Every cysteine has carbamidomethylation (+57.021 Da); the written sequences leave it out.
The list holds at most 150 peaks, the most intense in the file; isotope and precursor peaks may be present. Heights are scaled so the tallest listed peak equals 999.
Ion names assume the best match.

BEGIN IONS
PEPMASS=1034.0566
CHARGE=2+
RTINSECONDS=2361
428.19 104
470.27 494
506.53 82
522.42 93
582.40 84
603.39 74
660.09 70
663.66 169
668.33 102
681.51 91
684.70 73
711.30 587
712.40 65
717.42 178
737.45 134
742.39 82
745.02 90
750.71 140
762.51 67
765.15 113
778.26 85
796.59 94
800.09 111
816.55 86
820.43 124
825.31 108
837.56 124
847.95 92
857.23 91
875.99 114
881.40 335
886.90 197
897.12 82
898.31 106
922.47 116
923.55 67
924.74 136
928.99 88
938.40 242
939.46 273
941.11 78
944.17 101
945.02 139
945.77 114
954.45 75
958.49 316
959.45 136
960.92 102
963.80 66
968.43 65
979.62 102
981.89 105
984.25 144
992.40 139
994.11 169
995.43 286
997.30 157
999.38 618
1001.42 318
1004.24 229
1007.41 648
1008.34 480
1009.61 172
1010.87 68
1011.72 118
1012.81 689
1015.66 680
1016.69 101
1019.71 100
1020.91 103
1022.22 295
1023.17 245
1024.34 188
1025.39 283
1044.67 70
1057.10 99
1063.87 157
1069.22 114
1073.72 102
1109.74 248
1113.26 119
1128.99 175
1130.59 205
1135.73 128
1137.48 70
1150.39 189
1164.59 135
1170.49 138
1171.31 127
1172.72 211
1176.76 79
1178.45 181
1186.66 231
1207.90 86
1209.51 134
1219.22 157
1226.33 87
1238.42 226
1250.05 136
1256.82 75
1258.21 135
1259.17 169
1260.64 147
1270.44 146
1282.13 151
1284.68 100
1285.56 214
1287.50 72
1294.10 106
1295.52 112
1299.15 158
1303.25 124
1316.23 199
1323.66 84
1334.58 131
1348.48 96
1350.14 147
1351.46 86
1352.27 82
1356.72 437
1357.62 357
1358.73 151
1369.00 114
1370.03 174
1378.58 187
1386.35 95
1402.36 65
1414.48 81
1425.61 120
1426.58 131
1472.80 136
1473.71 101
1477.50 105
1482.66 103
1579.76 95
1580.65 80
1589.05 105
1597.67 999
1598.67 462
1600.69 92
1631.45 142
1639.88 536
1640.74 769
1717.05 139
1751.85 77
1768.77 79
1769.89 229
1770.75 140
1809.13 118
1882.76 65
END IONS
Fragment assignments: 428.19 b4 | 470.27 y4 | 711.30 b7 | 712.40 b7 isotope | 820.43 y15^2+ | 881.40 b9 | 958.49 y8 | 959.45 y8 isotope | 1186.66 y10 | 1285.56 y11 | 1356.72 y12 | 1357.62 y12 isotope | 1482.66 b14 | 1579.76 b15-18 | 1597.67 b15 | 1598.67 b15 isotope | 1639.88 y15 | 1751.85 y16-17 | 1768.77 y16
Putative peptide: GKIEPADAVIDEIMDPILK - 0.99
PTMs: none
Calculated monoisotopic mass: 2066.0969 Da
Error: +0.8 ppm
Observed mass: 2066.099 Da
Order not fixed by the main ion series: G1-I3, P5-D7, I10-D11, E12-M14, P16-K19

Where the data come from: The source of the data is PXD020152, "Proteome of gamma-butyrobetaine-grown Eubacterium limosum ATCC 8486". The biological source of the sample is Eubacterium limosum. Recorded for this sample: strain: ATCC 8486; genome: CP019962.1; material: cells; treatment: gamma-butyrobetaine as growth substrate; dose: 50 mM; medium: defined anaerobic low salt medium. Proteins were proteolysed with trypsin. The spectra were recorded on Orbitrap Fusion. Fragments were measured at unit resolution, so match them within 0.5 m/z.